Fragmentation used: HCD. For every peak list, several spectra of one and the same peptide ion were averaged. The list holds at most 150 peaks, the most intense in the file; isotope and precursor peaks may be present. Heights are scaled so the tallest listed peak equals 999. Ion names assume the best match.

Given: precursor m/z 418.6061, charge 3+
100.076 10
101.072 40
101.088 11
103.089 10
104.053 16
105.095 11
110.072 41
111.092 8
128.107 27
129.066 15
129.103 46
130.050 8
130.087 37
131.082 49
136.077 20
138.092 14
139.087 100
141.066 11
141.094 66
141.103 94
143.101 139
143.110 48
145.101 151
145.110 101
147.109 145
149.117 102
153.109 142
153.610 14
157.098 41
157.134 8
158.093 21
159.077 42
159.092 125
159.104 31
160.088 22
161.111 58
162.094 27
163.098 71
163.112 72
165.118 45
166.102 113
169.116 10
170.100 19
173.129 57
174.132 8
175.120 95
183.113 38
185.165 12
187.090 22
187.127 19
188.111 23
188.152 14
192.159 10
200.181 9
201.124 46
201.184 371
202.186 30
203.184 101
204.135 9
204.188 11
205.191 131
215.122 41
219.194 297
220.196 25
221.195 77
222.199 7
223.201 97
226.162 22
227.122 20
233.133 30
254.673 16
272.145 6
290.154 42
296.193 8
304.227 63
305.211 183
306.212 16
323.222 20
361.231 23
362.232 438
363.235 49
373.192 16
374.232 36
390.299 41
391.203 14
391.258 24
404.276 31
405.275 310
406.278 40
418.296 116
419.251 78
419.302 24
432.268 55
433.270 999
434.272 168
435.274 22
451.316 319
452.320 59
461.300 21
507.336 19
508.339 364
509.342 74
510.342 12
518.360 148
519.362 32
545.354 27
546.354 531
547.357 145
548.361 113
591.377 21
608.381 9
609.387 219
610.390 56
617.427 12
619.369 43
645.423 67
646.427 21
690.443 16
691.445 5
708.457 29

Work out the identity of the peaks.
451.316 y1 +K(+304.21), 226.162 y1²⁺, 508.339 y2 +G, 254.673 y2²⁺, 609.387 y3 +T, 708.457 y4 +V, 362.232 b1 +(+304.21)-G, 433.270 b2 +A, 546.354 b3 +I, 645.423 b4 +V, 591.377 y3-H2O, 296.193 y3-H2O²⁺, 690.443 y4-H2O, 405.275 a2, 518.360 a3, 617.427 a4, 131.082 internal TG-CO, 141.066 internal TG-H2O, 159.077 internal TG, 173.129 internal VT-CO, 183.113 internal VT-H2O, 201.124 internal VT, 305.211 cleaved tag, 174.132 internal VT-CO 13C, 306.212 cleaved tag 13C, 363.235 b1 13C, 406.278 a2 13C, 434.272 b2 13C, 435.274 b2 13C2, 452.320 y1 13C, 509.342 y2 13C, 510.342 y2 13C2, 519.362 a3 13C, 547.357 b3 13C, 610.390 y3 13C, 646.427 b4 13C, 691.445 y4-H2O 13C

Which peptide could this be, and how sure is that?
{"(+304.21)-GAIVTGK(+304.21)": "firm"}

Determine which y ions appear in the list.
y1, y2, y3 and y4.

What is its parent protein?
Small ribosomal subunit protein bS1 (rpsA, P0AG67), residues 451 to 457.

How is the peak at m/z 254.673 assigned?
The signal at m/z 254.673 corresponds to y2²⁺, namely the last 2 residues (GK), charge 2+.